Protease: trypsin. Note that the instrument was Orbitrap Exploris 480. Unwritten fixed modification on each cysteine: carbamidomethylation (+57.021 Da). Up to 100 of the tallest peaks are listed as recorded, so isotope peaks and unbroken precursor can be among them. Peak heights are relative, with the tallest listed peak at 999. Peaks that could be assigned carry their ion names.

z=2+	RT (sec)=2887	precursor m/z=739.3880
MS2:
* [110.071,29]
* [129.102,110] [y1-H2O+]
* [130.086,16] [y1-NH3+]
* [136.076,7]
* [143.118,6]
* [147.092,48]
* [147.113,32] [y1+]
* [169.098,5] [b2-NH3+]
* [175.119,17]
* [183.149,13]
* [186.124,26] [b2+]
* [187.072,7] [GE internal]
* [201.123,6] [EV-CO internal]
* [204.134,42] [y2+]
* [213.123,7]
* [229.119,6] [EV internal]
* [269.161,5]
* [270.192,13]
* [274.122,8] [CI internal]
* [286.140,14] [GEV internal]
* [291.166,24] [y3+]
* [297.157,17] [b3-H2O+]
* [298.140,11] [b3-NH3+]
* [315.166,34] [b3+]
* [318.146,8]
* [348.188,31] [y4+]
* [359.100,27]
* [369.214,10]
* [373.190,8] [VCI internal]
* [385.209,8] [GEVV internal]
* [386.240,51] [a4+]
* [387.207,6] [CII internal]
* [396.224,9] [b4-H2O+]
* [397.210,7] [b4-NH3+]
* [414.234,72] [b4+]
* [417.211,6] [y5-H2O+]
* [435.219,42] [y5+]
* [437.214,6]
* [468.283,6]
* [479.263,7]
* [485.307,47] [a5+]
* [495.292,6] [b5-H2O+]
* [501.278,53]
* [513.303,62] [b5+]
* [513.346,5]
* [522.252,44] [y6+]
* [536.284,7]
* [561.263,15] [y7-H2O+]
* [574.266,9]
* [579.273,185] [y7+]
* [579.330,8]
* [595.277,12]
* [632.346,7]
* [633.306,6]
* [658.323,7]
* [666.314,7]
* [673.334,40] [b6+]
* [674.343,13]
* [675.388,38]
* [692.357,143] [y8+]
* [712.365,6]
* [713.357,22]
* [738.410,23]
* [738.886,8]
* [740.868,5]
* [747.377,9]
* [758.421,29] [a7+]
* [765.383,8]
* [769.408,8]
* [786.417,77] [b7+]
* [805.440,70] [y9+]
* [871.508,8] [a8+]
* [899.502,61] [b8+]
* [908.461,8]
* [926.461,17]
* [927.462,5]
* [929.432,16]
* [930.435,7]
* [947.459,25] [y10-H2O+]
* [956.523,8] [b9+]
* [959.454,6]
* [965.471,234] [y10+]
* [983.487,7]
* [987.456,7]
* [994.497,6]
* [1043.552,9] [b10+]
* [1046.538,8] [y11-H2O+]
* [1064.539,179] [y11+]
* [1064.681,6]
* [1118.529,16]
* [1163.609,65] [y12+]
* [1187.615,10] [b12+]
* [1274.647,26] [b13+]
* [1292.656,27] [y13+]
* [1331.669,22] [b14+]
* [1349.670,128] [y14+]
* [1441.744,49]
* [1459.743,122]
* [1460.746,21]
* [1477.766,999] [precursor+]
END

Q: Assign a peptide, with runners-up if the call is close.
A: KGEVVCIIGSSGSGK
How sure: confident
Also possible: nothing close

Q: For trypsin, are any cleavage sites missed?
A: Missed cleavage count: 1; located after K1.